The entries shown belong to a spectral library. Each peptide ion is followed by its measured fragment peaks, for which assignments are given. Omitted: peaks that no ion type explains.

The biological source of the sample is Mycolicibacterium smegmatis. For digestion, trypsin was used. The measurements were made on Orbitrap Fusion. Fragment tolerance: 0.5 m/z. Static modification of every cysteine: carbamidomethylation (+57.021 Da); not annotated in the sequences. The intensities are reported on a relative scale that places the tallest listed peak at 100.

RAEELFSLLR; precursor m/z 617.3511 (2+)
120.24 / 7 <immonium F>
129.13 / 22 <a1+>
157.09 / 21 <y1-H2O+>
175.16 / 92 <y1+>
211.08 / 10 <b2-NH3+>
228.21 / 8 <b2+>
271.21 / 18 <y2-NH3+>
329.28 / 7 <a3+>
357.21 / 11 <b3+>
458.26 / 8 <a4+>
486.25 / 20 <b4+>
488.36 / 9 <y4+>
539.31 / 8 <y9++>
608.81 / 100 <precursor-H2O++>
729.35 / 8 <b6-NH3+>
746.44 / 13 <b6+>
748.48 / 10 <y6+>
816.36 / 13 <b7-NH3+>
833.41 / 19 <b7+>
877.54 / 16 <y7+>
878.58 / 7 <y7+ isotope>
918.58 / 14 <a8+>
946.57 / 32 <b8+>
947.46 / 9 <b8+ isotope>
1006.55 / 18 <y8+>
1059.63 / 22 <b9+>
1077.69 / 23 <y9+>
1078.69 / 10 <y9+ isotope>
Confidence: 99%

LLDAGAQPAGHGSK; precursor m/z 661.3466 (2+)
129.18 / 9 <y1-H2O+>
147.07 / 9 <y1+>
199.27 / 56 <a2+>
209.16 / 12 <b2-H2O+>
291.14 / 8 <y3+>
428.26 / 18 <y4+>
485.39 / 18 <y5+>
548.27 / 7 <y12++>
556.36 / 14 <y6+>
635.31 / 14 <y7-H2O+>
652.47 / 40 <precursor-H2O++>
653.40 / 100 <y7+>
654.56 / 11 <y7+ isotope>
764.40 / 15 <y8-NH3+>
852.45 / 8 <y9+>
909.50 / 28 <y10+>
910.62 / 6 <y10+ isotope>
980.46 / 19 <y11+>
1095.54 / 27 <y12+>
Confidence: 99%